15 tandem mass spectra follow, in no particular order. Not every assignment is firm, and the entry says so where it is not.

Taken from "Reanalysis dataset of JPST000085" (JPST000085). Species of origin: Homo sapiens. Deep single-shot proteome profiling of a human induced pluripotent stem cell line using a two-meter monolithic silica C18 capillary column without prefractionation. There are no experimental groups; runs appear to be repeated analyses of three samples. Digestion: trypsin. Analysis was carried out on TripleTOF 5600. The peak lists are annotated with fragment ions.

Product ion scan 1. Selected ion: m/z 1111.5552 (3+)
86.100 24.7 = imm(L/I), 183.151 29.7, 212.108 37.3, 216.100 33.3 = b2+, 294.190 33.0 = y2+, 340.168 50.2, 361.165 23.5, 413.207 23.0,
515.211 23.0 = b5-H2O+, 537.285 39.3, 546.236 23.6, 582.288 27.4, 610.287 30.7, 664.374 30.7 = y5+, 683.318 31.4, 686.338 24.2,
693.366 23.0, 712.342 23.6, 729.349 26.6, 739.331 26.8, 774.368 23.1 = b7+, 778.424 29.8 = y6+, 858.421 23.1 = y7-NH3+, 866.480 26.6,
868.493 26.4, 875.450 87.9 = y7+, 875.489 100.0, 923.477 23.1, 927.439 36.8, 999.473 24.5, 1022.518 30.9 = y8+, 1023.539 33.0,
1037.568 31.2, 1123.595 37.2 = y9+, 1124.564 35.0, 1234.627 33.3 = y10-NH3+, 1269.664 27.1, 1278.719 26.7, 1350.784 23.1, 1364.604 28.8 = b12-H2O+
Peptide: SQTESIQQDYTTILSC[Carbamidomethyl]LIQTFPNQLEFK
How sure: 0.90
Mass error: +4.7 ppm

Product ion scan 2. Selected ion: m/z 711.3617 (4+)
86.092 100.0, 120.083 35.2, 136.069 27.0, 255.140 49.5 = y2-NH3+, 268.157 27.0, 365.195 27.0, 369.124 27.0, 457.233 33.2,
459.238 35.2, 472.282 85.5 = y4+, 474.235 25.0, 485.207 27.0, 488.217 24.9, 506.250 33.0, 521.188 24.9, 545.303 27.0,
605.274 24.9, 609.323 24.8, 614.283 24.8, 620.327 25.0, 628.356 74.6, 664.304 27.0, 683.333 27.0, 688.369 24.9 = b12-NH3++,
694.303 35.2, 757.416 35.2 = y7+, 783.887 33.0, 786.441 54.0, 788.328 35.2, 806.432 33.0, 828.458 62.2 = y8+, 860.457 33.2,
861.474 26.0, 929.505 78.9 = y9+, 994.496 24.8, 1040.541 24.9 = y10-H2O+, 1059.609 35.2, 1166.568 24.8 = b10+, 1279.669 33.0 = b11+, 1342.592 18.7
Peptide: SSLLNSHLQWLLDNYETAEGVSLPR
How sure: 0.60

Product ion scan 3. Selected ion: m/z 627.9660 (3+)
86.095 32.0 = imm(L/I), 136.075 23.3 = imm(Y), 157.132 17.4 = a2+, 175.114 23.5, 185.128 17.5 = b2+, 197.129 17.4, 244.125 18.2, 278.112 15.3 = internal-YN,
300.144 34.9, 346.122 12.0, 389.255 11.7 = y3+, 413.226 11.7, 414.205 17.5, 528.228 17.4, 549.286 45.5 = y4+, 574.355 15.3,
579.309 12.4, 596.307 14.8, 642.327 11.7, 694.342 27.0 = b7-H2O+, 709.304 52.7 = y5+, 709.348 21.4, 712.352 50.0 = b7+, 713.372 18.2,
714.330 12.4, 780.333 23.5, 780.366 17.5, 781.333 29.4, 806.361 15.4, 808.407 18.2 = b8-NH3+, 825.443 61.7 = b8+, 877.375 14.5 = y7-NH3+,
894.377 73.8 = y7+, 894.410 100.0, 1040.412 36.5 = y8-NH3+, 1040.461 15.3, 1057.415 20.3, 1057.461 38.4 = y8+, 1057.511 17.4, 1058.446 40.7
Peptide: LALDGQNIYNAC[Carbamidomethyl]C[Carbamidomethyl]TLR
How sure: 0.90
Mass error: -5.9 ppm

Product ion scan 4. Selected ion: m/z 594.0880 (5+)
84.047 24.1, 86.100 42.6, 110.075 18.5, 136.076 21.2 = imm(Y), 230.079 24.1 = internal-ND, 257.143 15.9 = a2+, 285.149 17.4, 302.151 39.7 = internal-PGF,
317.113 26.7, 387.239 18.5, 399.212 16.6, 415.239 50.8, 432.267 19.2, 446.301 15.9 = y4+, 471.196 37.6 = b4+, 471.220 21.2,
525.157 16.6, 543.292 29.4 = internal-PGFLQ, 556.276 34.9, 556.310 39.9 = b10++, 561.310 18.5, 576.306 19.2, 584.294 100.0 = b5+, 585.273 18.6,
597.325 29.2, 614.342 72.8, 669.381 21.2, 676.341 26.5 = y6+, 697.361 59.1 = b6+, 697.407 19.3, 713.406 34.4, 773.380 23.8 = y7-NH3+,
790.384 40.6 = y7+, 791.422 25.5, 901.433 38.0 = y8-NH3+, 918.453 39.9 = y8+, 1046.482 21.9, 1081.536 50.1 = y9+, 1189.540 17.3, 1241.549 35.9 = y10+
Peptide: HFADLLPGFLQAVNDSC[Carbamidomethyl]YQNDDSVLK
How sure: 0.90
Mass error: +4.0 ppm

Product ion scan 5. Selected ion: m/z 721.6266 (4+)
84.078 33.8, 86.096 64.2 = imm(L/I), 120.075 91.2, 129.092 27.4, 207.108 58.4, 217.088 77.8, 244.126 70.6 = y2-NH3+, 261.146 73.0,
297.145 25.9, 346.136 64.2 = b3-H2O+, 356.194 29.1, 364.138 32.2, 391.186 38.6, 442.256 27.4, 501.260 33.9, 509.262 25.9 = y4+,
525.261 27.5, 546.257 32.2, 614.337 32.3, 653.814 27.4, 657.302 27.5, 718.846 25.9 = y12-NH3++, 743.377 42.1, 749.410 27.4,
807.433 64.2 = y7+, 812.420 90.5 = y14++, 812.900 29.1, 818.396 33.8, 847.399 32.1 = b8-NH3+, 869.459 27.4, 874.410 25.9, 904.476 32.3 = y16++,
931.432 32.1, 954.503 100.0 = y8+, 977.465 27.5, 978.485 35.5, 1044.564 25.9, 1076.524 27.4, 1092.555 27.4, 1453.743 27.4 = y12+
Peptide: FSEVSADKLVALGLFSQHFNLATFNK
How sure: 0.60

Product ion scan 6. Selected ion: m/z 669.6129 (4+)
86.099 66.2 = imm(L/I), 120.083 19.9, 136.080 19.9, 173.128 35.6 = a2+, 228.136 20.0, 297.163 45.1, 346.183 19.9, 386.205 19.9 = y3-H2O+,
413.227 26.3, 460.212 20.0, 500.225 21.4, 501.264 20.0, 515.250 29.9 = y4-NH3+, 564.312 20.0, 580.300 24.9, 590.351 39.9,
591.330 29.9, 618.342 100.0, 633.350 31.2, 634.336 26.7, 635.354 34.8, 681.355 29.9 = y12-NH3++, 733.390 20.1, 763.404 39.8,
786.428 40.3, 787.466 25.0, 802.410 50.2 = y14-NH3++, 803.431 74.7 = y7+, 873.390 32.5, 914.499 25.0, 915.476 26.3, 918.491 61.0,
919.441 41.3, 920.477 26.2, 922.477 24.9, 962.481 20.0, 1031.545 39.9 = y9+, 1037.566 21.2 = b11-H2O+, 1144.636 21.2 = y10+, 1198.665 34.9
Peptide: SLSGLLPAQTSLEYALLDAVTQQEK
How sure: 0.60

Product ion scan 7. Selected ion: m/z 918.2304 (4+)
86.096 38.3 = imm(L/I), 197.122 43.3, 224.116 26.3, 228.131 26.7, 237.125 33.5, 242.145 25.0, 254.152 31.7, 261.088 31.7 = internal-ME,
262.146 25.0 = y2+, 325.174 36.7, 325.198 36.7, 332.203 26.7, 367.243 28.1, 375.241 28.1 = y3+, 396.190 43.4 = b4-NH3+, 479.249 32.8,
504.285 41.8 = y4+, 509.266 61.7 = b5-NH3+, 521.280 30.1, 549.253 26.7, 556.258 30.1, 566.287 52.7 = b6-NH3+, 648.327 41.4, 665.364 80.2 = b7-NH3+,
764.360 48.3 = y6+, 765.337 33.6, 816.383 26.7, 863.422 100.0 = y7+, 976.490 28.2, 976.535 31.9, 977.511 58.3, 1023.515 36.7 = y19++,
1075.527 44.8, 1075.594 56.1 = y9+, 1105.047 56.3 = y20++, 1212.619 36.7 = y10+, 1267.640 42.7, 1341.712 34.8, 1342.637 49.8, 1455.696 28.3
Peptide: QLGNLGVLGITAPVQYGGSGLGYLEHVLVMEEISR
How sure: 0.90
Mass error: -8.5 ppm

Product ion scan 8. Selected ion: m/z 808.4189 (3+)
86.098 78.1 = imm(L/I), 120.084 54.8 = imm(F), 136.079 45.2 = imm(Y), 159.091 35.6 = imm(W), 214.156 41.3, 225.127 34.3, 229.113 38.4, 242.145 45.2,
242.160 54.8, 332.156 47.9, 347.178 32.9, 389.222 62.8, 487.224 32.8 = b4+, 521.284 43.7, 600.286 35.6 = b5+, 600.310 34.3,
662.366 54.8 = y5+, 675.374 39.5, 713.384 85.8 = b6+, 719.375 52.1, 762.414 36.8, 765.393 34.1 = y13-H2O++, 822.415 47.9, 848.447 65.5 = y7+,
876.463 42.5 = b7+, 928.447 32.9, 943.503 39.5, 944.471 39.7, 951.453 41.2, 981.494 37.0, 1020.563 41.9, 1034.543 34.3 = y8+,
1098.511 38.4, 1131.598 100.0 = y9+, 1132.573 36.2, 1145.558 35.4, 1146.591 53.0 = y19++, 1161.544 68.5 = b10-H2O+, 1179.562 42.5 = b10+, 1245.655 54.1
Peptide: MFAHLLYTDSLPWSVLEC[Carbamidomethyl]IK
How sure: 0.90
Mass error: +11.7 ppm

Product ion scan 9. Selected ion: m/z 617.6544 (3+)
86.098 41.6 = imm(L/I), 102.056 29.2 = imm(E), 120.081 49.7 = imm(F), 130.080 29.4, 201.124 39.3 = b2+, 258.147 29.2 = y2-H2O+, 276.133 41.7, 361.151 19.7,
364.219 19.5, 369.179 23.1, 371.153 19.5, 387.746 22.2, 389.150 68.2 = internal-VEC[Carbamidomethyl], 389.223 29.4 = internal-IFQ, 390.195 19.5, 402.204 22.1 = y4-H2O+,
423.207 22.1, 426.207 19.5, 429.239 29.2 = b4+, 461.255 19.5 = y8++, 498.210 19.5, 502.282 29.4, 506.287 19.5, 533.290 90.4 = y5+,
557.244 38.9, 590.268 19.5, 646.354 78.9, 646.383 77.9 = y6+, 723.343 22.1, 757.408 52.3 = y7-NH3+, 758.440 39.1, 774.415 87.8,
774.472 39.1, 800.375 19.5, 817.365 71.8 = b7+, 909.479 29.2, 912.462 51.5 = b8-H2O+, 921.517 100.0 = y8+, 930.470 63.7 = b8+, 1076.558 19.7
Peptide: ISVEC[Carbamidomethyl]VEIFQLLSGEK
How sure: 0.90
Mass error: -4.4 ppm

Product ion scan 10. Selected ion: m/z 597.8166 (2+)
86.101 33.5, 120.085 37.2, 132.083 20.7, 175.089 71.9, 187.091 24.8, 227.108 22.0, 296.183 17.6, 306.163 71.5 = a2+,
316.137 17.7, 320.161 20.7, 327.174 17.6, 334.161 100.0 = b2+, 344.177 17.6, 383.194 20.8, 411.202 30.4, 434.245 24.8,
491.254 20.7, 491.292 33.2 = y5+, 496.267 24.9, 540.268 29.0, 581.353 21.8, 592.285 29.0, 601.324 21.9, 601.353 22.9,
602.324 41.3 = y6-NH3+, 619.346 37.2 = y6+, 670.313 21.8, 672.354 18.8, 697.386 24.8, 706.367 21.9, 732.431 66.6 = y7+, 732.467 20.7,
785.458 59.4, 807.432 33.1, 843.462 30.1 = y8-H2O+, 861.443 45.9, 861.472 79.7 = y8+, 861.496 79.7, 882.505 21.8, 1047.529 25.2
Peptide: FWEIQGSSLK
How sure: 0.90
Mass error: +8.8 ppm

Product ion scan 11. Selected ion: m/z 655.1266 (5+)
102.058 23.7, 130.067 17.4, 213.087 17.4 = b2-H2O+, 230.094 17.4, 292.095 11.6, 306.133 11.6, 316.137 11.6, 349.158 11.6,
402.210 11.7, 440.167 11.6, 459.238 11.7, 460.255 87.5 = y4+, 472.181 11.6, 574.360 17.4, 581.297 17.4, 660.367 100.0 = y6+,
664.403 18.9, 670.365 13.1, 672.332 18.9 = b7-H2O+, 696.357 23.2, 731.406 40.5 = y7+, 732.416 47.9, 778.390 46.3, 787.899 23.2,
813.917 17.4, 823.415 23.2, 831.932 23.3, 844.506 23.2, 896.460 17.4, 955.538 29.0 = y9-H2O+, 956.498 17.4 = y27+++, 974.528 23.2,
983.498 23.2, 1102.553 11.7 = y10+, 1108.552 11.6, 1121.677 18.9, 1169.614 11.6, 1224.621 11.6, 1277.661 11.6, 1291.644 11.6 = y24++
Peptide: ETSSALTHAGAHLDLSAFSSWEELASLGLDR
How sure: 0.60

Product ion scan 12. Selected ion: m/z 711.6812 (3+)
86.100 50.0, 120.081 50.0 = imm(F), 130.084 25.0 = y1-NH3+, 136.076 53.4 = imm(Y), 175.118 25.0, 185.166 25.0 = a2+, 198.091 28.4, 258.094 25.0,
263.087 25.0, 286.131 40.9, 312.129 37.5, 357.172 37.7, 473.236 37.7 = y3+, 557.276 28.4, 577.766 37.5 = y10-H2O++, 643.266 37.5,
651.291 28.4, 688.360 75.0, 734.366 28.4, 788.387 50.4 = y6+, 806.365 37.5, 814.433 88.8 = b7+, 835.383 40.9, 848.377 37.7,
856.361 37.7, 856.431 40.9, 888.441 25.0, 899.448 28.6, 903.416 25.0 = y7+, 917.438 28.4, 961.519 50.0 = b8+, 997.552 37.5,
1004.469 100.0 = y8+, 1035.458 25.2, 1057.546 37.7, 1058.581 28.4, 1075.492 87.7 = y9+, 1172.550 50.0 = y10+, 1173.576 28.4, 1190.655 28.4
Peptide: VLFEDPLFPATDDSLYYK
How sure: 0.90
Mass error: -6.4 ppm

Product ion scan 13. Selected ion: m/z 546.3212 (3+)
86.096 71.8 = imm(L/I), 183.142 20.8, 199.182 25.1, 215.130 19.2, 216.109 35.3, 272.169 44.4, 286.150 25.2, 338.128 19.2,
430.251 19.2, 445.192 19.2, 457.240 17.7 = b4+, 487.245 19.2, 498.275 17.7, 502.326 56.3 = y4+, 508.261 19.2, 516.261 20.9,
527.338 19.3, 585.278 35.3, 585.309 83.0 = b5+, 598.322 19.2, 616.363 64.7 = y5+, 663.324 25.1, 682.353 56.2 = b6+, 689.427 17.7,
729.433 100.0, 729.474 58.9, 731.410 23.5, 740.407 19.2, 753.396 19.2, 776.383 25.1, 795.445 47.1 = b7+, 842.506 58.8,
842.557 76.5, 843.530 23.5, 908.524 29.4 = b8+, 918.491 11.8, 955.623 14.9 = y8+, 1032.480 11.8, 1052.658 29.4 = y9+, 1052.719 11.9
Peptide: SQLQQPLLINLEIK
How sure: 0.99
Mass error: -8.7 ppm

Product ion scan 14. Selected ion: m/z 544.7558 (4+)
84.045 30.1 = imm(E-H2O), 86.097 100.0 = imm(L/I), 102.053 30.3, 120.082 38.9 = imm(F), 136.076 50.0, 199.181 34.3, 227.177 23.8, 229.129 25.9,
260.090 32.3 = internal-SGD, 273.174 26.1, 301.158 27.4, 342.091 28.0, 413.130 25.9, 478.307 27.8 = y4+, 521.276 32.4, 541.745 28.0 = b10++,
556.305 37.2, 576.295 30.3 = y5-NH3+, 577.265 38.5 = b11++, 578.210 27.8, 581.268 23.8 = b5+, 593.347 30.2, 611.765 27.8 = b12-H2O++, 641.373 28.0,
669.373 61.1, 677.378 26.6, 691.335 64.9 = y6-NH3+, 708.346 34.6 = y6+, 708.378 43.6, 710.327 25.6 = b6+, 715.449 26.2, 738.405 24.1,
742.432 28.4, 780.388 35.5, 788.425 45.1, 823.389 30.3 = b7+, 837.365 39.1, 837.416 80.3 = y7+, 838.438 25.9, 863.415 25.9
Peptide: KHEADELSGDASVEDDAFIK
How sure: 0.90
Mass error: -1.2 ppm

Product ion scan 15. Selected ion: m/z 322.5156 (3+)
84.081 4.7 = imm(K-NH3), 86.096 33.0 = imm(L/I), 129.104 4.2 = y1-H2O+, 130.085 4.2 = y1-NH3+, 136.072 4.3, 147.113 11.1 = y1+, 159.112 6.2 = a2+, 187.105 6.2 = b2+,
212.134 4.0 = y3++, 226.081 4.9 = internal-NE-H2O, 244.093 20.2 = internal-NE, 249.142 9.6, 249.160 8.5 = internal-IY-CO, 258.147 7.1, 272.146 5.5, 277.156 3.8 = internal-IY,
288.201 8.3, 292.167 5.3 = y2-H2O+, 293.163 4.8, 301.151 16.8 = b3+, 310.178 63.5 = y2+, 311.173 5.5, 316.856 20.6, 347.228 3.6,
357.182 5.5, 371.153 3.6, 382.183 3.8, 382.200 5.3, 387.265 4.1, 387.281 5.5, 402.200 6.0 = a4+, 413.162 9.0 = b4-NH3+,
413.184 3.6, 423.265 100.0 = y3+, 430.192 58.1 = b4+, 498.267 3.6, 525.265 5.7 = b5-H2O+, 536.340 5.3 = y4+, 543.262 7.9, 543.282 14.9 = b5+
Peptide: SVNELIYK
How sure: 0.99
Mass error: +2.1 ppm